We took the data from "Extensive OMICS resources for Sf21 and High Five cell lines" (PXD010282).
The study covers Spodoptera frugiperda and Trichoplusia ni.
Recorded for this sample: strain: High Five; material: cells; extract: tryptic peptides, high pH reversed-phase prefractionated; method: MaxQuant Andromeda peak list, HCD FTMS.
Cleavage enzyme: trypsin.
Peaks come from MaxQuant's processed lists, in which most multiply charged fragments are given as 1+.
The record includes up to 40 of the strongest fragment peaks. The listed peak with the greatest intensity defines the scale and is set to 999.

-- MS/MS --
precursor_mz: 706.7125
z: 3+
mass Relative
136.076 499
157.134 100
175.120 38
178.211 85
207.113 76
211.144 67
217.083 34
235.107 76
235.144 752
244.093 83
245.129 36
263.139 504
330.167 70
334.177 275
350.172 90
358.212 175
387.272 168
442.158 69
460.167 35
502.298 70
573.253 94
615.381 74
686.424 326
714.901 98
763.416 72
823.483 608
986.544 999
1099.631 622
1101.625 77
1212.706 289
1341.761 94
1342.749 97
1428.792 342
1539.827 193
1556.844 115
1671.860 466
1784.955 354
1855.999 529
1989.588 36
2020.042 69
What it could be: {"VYALDQSEIIYHAIDIVR": "very high, 99%"}
Modifications: none
Theoretical neutral mass: 2117.1157 Da
Precursor mass error: -0.0 ppm
Share of listed intensity explained: 88%
Bonds covered: 15 of 17
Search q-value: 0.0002
Protein: type I protein arginine methyltransferase (LOC113493160, A0A7E5VEU9)
Order not shown by the fragments: V1-Y2, I16-V17
Interpreted peaks:
imm(Y)	136.076
y1	175.120
internal-YA-CO	207.113
internal-SE	217.083
internal-YA	235.107
a2	235.144
internal-DQ	244.093
b2-H2O	245.129
b2	263.139
internal-SEI	330.167
b3	334.177
y3	387.272
internal-DQSE	460.167
y4	502.298
y5	615.381
y6	686.424
y12++	714.901
y7	823.483
y8	986.544
y9	1099.631
y10	1212.706
y11	1341.761
y12	1428.792
y13-NH3	1539.827
y13	1556.844
y14	1671.860
y15	1784.955
y16	1855.999